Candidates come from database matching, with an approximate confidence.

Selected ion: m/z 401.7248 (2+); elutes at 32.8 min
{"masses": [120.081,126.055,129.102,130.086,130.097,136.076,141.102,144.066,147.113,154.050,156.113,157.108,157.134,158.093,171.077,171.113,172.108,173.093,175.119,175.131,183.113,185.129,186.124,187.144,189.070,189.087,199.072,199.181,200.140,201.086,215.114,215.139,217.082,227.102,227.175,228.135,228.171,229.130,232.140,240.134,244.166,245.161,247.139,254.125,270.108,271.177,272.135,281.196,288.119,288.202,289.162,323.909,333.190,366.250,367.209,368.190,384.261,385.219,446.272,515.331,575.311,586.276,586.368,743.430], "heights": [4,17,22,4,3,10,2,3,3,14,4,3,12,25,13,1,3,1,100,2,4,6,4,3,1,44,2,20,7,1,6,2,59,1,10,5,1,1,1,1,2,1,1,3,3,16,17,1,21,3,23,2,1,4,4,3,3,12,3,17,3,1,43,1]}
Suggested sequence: SEAILGGR
Match confidence: 95%
Competing matches: n/a
Share of listed intensity explained: 70% | Backbone bonds with an ion: 5 of 7 | Protein: ABC transporter, permease protein (TDE_0166, Q73RC4) | Protein positions: 94-101 | Taxon: Treponema denticola | Stretches of unproven order: S1-E2
Explained peaks: 157.108 is y1-H2O, 157.134 is int AI-CO, 158.093 is y1-NH3, 171.113 is int LG, 173.093 is int EA-CO, 175.119 is y1, 185.129 is int AI, 189.087 is a2, 199.072 is b2-H2O, 199.181 is int IL-CO, 201.086 is int EA, 215.114 is y2-NH3, 217.082 is b2, 227.175 is int IL, 228.135 is int LGG, 232.140 is y2, 270.108 is b3-H2O, 272.135 is y3-NH3, 288.119 is b3, 289.162 is y3, 385.219 is y4-NH3, 515.331 is y5, 586.368 is y6

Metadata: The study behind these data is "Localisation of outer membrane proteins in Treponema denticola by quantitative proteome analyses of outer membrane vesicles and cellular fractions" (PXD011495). The sample comes from Treponema denticola ATCC 35405. Recorded for this sample: strain: ATCC 35405. Proteins were cut into peptides with trypsin. Fragment spectra were generated by HCD and measured on Q Exactive.